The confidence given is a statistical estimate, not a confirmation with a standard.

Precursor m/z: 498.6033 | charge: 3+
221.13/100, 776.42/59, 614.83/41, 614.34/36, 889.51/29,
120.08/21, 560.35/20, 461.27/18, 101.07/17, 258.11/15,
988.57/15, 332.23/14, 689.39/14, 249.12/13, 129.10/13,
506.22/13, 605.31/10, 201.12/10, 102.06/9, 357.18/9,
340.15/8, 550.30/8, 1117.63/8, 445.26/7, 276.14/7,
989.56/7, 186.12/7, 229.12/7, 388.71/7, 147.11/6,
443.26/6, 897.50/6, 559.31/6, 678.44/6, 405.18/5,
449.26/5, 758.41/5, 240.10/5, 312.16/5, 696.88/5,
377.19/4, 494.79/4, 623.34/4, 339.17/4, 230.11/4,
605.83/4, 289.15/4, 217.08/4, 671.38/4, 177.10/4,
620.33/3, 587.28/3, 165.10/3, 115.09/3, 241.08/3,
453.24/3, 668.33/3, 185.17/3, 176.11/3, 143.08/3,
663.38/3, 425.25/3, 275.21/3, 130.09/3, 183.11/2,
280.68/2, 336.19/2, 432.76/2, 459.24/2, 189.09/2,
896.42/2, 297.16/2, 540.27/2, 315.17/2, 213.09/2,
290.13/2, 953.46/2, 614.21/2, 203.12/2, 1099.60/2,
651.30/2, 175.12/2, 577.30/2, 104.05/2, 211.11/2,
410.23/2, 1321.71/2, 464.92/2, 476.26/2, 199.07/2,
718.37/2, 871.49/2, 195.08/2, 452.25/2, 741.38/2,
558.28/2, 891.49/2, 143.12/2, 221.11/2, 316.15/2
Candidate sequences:
  TFQEVLSEVEGKK - 99%
PTMs: none; Theoretical neutral mass: 1492.7773 Da; Matched intensity: 82%; Bonds covered: 12 of 12; Observed mass: 1492.788 Da; Residues the ladder does not order: none
Assignments: {"101.07": "immonium Q", "102.06": "immonium E", "120.08": "immonium F", "129.10": "y(1)-H2O", "130.09": "y(1)-NH3", "147.11": "y(1)", "183.11": "int(LS-H2O)", "186.12": "int(GK)", "189.09": "int(SE-CO)", "199.07": "int(SE-H2O)", "201.12": "int(LS)", "211.11": "int(EV-H2O)", "217.08": "int(SE)", "221.13": "a(2)", "229.12": "int(EV)", "230.11": "int(QE-CO)", "240.10": "int(QE-H2O)", "249.12": "b(2)", "258.11": "int(QE)", "275.21": "y(2)", "276.14": "int(FQ)", "280.68": "y(5)++", "297.16": "int(EGK-H2O)", "315.17": "int(EGK)", "316.15": "int(SEV)", "332.23": "y(3)", "336.19": "y(6)-H2O++", "339.17": "int(QEV-H2O)", "357.18": "int(QEV)", "377.19": "b(3)", "388.71": "y(7)++", "405.18": "int(FQE)", "443.26": "y(4)-H2O", "445.26": "y(8)++", "461.27": "y(4)", "464.92": "y(12)+++", "494.79": "y(9)++", "506.22": "b(4)", "550.30": "y(10)-H2O++", "559.31": "y(10)++", "560.35": "y(5)", "587.28": "b(5)-H2O", "614.34": "y(11)-H2O++", "614.83": "y(11)-NH3++", "623.34": "y(11)++", "671.38": "y(6)-H2O", "689.39": "y(6)", "696.88": "y(12)++", "718.37": "b(6)", "758.41": "y(7)-H2O", "776.42": "y(7)", "871.49": "y(8)-H2O", "889.51": "y(8)", "988.57": "y(9)", "1099.60": "y(10)-H2O", "1117.63": "y(10)"}

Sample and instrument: Experimental condition: material: cells; genotype: wild type; treatment: electron donor: ethanol; dose: 20 mM; medium: sulfate basal medium with cobalt and vitamin B12; time: mid-exponential phase. Protease used: trypsin. Fragmentation was carried out by HCD, with Orbitrap Exploris 480 as the instrument.